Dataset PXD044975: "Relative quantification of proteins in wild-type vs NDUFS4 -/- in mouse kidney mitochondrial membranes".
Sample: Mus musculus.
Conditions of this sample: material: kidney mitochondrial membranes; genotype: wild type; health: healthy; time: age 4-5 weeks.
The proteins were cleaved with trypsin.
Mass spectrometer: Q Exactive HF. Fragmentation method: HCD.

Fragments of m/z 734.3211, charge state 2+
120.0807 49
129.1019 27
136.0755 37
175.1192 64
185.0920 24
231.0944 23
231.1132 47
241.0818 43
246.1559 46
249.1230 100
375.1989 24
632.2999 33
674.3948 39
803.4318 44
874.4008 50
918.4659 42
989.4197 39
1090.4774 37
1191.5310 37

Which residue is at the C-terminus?
Arginine, R.

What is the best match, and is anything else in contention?
EFTTDNQQEEAR, 99%

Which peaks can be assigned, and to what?
249.1230 is a2, 175.1192 is y1, 874.4008 is y7, 120.0807 is F immonium, 246.1559 is y2, 989.4197 is y8, 1191.5310 is y10, 1090.4774 is y9, 632.2999 is y5, 375.1989 is y3

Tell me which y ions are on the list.
y1, y2, y3, y5, y7, y8, y9 and y10.

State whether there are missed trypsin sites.
Zero.